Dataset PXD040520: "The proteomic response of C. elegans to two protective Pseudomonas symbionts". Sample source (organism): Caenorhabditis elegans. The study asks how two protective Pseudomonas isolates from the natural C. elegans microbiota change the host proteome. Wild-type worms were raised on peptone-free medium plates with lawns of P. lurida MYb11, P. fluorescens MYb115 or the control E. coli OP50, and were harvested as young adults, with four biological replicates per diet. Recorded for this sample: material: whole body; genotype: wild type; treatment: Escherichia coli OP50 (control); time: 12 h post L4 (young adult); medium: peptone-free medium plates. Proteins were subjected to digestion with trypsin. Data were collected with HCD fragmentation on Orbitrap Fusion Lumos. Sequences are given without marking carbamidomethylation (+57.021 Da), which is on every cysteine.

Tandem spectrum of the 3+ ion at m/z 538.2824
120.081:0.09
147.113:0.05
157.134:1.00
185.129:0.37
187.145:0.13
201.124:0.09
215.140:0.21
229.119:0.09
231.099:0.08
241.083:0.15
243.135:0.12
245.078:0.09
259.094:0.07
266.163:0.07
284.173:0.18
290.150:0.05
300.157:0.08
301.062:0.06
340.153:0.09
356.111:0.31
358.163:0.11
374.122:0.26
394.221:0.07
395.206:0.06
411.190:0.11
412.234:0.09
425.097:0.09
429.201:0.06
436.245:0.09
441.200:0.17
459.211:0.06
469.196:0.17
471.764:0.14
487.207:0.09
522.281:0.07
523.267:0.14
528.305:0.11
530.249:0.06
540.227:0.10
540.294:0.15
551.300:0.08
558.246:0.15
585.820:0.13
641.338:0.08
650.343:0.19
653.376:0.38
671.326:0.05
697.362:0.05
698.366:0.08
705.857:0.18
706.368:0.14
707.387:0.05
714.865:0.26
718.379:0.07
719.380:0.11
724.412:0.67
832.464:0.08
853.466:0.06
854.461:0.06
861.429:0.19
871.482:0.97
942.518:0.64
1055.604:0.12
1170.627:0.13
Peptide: ALEEDLAFALQQHK [99%]
Calculated mass: 1611.8257 Da; Mass error: -0.2 ppm; Bonds covered: 12 of 13; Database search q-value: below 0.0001; From protein: Lamin-1 (lmn-1, Q21443); Residues: 213-226; Order taken from the database: A1-L2
Peak assignments:
  147.113 y1 +K
  284.173 y2 +H
  412.234 y3 +Q
  540.294 y4 +Q
  653.376 y5 +L
  724.412 y6 +A
  871.482 y7 +F
  436.245 y7^2
  942.518 y8 +A
  471.764 y8^2
  1055.604 y9 +L
  528.305 y9^2
  1170.627 y10 +D
  585.820 y10^2
  650.343 y11^2 +E
  714.865 y12^2 +E
  185.129 b2 +AL
  558.246 b5 +EED
  671.326 b6 +L
  266.163 y2-H2O
  394.221 y3-H2O
  395.206 y3-NH3
  522.281 y4-H2O
  523.267 y4-NH3
  707.387 y6-NH3
  854.461 y7-NH3
  641.338 y11-H2O^2
  705.857 y12-H2O^2
  540.227 b5-H2O
  157.134 a2
  530.249 a5
  201.124 internal DL-CO
  215.140 internal LE-CO
  229.119 internal DL
  231.099 internal EE-CO
  241.083 internal EE-H2O
  243.135 internal LE
  245.078 internal ED
  259.094 internal EE
  290.150 internal AFA
  300.157 internal DLA
  340.153 internal EDL-H2O
  356.111 internal EED-H2O
  358.163 internal EDL
  374.122 internal EED
  429.201 internal EDLA
  487.207 internal LEED
  120.081 immonium F